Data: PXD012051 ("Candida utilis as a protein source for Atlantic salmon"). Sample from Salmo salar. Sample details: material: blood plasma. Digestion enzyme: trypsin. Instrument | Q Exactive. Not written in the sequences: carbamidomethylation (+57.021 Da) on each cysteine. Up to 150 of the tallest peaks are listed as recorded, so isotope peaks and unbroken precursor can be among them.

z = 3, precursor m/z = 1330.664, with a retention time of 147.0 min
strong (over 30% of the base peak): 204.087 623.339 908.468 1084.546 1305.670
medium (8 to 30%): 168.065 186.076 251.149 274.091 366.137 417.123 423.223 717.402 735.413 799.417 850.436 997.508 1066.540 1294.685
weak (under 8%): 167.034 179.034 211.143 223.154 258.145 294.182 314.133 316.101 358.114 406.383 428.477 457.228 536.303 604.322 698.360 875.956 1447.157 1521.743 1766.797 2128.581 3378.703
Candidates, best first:
#1 HIAQATIDFSPLTSLTADVEIDMSQPSNVGDISLFEK [very likely, 90%]
Bond coverage: 13 of 36
Measured neutral mass: 3988.970 Da
Explained peaks: 211.143 [internal-PL]; 223.154 [a2]; 251.149 [b2]; 258.145 [y2-H2O]; 423.223 [y3]; 457.228 [internal-DVEI]; 536.303 [y4]; 604.322 [b6-H2O]; 623.339 [y5]; 698.360 [b13^2+]; 717.402 [b7-H2O]; 735.413 [b7]; 850.436 [b8]; 875.956 [b17-NH3^2+]; 908.468 [y8]; 997.508 [b9]; 1066.540 [b10-H2O]; 1084.546 [b10]; 1294.685 [b12]; 1305.670 [y12]; 1766.797 [y16]